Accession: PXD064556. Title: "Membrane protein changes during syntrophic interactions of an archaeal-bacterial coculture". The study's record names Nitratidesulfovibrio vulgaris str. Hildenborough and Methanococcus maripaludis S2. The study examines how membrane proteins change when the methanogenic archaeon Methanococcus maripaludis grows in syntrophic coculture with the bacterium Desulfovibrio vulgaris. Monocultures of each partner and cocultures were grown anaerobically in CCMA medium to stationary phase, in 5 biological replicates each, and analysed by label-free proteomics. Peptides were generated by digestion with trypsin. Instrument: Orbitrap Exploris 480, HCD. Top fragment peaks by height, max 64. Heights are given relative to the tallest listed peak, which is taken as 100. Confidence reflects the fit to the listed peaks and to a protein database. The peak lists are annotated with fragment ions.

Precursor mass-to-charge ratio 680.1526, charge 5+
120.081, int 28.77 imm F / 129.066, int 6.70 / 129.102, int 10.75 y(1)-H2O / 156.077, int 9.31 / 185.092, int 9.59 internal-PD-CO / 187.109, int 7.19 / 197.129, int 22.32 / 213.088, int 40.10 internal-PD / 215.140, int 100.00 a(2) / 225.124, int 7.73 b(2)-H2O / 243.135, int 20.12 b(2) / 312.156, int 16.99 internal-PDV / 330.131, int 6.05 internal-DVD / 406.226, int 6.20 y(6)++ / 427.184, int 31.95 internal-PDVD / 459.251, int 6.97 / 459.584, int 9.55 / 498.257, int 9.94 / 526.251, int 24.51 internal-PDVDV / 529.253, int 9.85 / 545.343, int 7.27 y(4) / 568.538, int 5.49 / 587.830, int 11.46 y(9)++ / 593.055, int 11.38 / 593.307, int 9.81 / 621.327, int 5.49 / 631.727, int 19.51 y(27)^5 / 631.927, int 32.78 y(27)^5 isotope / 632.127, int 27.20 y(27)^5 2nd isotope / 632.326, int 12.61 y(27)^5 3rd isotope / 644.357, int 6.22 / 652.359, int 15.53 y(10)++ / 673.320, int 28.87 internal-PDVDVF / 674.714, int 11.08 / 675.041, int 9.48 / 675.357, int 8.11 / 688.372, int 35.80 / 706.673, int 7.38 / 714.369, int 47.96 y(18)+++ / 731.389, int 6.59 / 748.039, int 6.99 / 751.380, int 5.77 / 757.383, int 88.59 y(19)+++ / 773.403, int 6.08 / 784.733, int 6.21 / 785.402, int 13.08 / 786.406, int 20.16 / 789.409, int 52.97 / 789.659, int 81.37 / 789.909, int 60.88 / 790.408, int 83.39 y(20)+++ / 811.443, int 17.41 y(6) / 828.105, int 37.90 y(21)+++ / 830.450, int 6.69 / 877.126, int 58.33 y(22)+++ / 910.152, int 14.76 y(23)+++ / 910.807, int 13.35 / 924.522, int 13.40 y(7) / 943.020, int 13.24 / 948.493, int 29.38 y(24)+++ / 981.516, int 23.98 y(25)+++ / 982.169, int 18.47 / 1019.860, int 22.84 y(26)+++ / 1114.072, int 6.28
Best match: EIPDVDVFLVEGGVRSEHDEHLIHEIREK
How sure: near certain
Other contenders: none
Calculated monoisotopic mass: 3395.7110 Da | Share of listed intensity explained: 64% | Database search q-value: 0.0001 | Source protein: F420-non-reducing hydrogenase subunit (vhuG, Q6LWL4) | Residues: 49-77 | Precursor neutral mass: 3395.727 Da